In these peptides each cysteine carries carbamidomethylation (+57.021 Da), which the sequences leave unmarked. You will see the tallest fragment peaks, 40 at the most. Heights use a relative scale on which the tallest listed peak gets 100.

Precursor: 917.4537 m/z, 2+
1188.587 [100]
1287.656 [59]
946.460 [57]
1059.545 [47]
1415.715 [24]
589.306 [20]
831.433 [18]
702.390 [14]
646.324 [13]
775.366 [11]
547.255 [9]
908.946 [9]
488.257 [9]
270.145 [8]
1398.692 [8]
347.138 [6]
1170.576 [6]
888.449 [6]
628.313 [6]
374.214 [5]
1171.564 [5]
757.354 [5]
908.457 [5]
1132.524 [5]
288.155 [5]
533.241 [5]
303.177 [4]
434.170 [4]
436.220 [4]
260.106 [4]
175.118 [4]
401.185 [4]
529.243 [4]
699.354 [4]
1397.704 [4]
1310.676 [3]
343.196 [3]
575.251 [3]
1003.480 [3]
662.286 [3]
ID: LSSMQVEIDELTNAQR (99%)
Mods: none; Calculated monoisotopic mass: 1832.8938 Da; Intensity explained: 96%; Bond coverage: 13 of 15; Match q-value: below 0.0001; Protein: Adenosylhomocysteinase (ahcY, A0A0D8FXT6); Measured neutral mass: 1832.893 Da; Order taken from the database: L1-S3
Fragment assignments: 175.118 [y1] | 260.106 [int(MQ)] | 270.145 [b3-H2O] | 288.155 [b3] | 303.177 [y2] | 347.138 [int(SMQ)] | 374.214 [y3] | 401.185 [b4-H2O] | 434.170 [int(SSMQ)] | 488.257 [y4] | 529.243 [b5-H2O] | 547.255 [b5] | 589.306 [y5] | 628.313 [b6-H2O] | 646.324 [b6] | 699.354 [y12-H2O++] | 702.390 [y6] | 757.354 [b7-H2O] | 775.366 [b7] | 831.433 [y7] | 888.449 [b8] | 908.457 [precursor-H2O++] | 908.946 [precursor-NH3++] | 946.460 [y8] | 1003.480 [b9] | 1059.545 [y9] | 1132.524 [b10] | 1170.576 [y10-H2O] | 1171.564 [y10-NH3] | 1188.587 [y10] | 1287.656 [y11] | 1397.704 [y12-H2O] | 1398.692 [y12-NH3] | 1415.715 [y12]

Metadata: In terms of species, the sample is from Ferrimicrobium acidiphilum DSM 19497. The sample: strain: DSM 19497; material: cells. Proteolytic enzyme: trypsin. Instrument: Orbitrap Fusion (fragmentation by HCD).